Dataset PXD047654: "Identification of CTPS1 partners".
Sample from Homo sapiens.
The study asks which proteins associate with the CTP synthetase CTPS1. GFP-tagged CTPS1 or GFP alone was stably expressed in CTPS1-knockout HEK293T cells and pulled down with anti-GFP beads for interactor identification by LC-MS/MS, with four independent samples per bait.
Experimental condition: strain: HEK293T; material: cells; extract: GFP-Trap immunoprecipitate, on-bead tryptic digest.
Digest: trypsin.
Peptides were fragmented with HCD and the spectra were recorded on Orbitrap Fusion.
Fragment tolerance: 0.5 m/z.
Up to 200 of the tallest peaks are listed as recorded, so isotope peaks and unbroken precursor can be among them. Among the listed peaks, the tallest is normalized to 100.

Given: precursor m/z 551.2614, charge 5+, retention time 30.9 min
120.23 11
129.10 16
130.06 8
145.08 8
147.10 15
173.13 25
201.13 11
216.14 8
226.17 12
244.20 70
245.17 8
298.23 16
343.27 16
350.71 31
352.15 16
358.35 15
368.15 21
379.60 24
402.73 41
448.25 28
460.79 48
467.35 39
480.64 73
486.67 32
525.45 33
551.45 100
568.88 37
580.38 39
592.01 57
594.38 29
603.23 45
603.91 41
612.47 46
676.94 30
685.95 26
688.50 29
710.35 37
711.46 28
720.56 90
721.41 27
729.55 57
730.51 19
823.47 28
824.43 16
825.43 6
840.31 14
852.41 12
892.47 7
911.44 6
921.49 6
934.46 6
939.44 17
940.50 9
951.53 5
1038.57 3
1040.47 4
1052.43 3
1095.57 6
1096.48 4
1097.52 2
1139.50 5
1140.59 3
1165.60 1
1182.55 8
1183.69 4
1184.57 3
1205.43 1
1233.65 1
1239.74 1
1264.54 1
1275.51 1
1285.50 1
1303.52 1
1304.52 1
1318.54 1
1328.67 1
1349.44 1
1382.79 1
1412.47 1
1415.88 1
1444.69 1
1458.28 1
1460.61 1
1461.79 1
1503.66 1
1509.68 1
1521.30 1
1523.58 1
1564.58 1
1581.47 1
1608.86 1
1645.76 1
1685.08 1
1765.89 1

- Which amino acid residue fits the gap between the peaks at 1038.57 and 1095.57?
  Between the peaks lies a gap of 57.00, matching glycine (G), for which the residue mass is 57.02.

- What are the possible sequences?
  HGGM[+15.9949]RDLHESSFSLSGSQIDDHVPK, probability 0.99

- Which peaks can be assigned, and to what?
  147.10 is y1 +K; 244.20 is y2 +P; 343.27 is y3 +V; 298.23 is y5^2+ +DH; 710.35 is y6 +D; 823.47 is y7 +I; 951.53 is y8 +Q; 1038.57 is y9 +S; 1095.57 is y10 +G; 1182.55 is y11 +S; 592.01 is y11^2+; 1382.79 is y13 +SL; 852.41 is y16^2+ +SSF; 460.79 is b8^2+; 525.45 is b9^2+ +E; 612.47 is b11^2+ +SS; 685.95 is b12^2+ +F; 729.55 is b13^2+ +S; 486.67 is b13^3+; 129.10 is y1-H2O; 226.17 is y2-H2O; 934.46 is y8-NH3; 676.94 is b12-H2O^2+; 480.64 is y4 or b13-H2O^3+; 568.88 is b10^2+ or y16^3+; 120.23 is imm F; 824.43 is y7 13C; 1096.48 is y10 13C; 1183.69 is y11 13C

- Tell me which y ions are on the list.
  y1, y2, y3, y5, y6, y7, y8, y9, y10, y11, y13 and y16.